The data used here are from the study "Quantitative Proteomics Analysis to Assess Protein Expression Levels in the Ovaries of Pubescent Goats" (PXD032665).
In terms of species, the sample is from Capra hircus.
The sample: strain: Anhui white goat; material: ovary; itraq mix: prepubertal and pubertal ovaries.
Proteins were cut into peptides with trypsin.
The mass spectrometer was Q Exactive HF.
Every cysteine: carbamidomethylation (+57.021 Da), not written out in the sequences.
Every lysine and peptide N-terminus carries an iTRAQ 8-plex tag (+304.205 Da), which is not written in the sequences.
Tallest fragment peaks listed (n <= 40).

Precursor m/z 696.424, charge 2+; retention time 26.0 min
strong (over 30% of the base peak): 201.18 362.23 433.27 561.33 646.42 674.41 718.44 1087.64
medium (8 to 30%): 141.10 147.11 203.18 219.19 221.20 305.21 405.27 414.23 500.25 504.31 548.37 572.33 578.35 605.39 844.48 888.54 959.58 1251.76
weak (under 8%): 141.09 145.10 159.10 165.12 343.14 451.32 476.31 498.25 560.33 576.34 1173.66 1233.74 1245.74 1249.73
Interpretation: GAAGLP(+15.99)GPK
Confidence: 90%
PTMs: oxidation on P6; Formula: C48[13C]14H106N16[15N]2O17; Calculated mass: 1390.8394 Da
Peak labels: 305.21 (tag ion); 362.23 (b1); 405.27 (a2); 433.27 (b2); 451.32 (y1); 476.31 (a3); 504.31 (b3); 548.37 (y2); 561.33 (b4); 605.39 (y3); 646.42 (a5); 674.41 (b5); 718.44 (y4); 844.48 (b7); 888.54 (y6); 959.58 (y7)